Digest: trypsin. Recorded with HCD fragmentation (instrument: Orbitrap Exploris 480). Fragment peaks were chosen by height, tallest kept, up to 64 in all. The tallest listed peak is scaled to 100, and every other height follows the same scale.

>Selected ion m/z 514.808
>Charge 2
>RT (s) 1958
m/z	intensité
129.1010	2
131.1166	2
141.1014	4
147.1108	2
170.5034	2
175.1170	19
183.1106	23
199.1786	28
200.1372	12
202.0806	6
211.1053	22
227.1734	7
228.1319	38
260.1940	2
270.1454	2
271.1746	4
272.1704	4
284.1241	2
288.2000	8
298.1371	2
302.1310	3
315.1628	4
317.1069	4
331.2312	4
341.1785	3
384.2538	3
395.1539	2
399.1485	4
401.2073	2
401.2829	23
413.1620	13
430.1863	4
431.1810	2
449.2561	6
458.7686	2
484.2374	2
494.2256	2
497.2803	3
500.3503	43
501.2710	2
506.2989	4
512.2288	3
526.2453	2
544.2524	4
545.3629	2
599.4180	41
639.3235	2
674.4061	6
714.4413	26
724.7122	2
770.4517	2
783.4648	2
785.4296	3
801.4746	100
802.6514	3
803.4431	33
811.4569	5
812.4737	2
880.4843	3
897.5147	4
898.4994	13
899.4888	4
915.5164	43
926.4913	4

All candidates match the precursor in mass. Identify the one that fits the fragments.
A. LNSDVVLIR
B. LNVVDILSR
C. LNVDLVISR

The answer is A, LNSDVVLIR.

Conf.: firm
Ions assigned:
y1 175.1170
int(LI-CO) 199.1786
a2 200.1372
int(NS) 202.0806
b2-NH3 211.1053
int(LI) 227.1734
b2 228.1319
y2-NH3 271.1746
y2 288.2000
b3-NH3 298.1371
int(SDV) 302.1310
b3 315.1628
int(NSD) 317.1069
y3-NH3 384.2538
y3 401.2829
b4-NH3 413.1620
b4 430.1863
y8-H2O^2 449.2561
y4 500.3503
b5-NH3 512.2288
y5 599.4180
y6 714.4413
y7-H2O 783.4648
y7 801.4746
y8 915.5164